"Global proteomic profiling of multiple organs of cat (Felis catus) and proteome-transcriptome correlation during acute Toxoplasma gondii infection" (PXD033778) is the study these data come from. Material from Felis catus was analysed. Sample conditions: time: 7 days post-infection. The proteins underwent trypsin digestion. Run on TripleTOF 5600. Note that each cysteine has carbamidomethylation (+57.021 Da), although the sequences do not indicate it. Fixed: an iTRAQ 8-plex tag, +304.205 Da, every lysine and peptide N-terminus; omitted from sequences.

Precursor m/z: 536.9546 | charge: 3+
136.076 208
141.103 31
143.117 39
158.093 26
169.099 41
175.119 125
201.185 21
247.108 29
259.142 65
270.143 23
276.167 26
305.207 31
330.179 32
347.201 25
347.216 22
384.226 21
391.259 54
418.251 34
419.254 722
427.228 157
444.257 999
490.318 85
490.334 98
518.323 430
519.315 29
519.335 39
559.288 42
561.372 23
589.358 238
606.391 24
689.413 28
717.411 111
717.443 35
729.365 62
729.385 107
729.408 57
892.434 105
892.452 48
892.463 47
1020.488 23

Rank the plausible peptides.
NVAQYGLDPATR (0.99)

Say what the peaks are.
136.076: Y immonium | 141.103: PA-CO internal | 158.093: y_1-NH3 | 169.099: PA internal | 175.119: y_1 | 259.142: y_2-NH3 | 270.143: PAT internal | 276.167: y_2 | 330.179: y_3-NH3 | 347.201: y_3 | 391.259: a_1 | 419.254: b_1 | 427.228: y_4-NH3 | 444.257: y_4 | 490.334: a_2 | 518.323: b_2 | 559.288: y_5 | 561.372: a_3 | 589.358: b_3 | 717.411: b_4 | 729.385: y_7 | 892.452: y_8

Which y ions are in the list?
y1, y2, y3, y4, y5, y7 and y8.

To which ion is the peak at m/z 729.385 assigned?
m/z 729.385 is due to y_7, that is, the last 7 residues (GLDPATR), charge 1+.

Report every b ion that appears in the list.
b1, b2, b3 and b4.

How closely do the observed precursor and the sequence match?
Computed m/z 536.9598, giving -9.6 ppm error.